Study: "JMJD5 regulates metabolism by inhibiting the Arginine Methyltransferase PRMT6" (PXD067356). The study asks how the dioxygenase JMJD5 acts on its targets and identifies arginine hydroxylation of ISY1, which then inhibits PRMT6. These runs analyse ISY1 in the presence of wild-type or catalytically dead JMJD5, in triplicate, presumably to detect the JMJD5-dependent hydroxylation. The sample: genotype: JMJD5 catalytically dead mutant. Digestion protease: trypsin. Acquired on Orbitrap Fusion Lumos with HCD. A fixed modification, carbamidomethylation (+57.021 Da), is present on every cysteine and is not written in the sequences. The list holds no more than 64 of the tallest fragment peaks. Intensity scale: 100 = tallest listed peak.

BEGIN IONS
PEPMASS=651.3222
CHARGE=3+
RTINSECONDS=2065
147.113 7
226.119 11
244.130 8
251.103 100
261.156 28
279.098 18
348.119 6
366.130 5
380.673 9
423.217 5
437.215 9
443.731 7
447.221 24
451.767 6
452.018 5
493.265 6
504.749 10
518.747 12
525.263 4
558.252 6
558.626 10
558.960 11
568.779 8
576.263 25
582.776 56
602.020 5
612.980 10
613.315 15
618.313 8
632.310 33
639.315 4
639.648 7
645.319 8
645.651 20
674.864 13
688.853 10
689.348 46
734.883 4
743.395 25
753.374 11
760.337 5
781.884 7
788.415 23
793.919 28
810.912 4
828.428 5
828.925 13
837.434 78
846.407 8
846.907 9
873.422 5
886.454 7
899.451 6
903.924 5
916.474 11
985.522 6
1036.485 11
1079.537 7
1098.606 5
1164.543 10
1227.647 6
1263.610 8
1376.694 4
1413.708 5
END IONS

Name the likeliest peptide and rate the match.
  DYSTHRLYQVLEGENK - confident, 99%

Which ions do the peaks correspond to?
mz,ion
147.113,y1
244.130,y2-NH3
251.103,a2
261.156,y2
279.098,b2
348.119,b3-H2O
366.130,b3
380.673,b6^2
437.215,b7^2
447.221,y4
518.747,b8^2
558.252,y5-H2O
558.626,y14^3
558.960,y14^3 13C
576.263,y5
582.776,b9^2
612.980,y15^3
613.315,y15^3 13C
632.310,b10^2
645.319,prec-H2O^3
645.651,prec-NH3^3
674.864,y11^2
688.853,b11^2
689.348,y6
734.883,y12-NH3^2
743.395,y12^2
753.374,b12^2
760.337,b6
781.884,b13^2
788.415,y7
793.919,y13^2
828.428,y14-H2O^2
828.925,y14-NH3^2
837.434,y14^2
846.407,b14^2
846.907,b14^2 13C
873.422,b7
899.451,y8-NH3
916.474,y8
1036.485,b8
1079.537,y9
1164.543,b9
1263.610,b10
1376.694,b11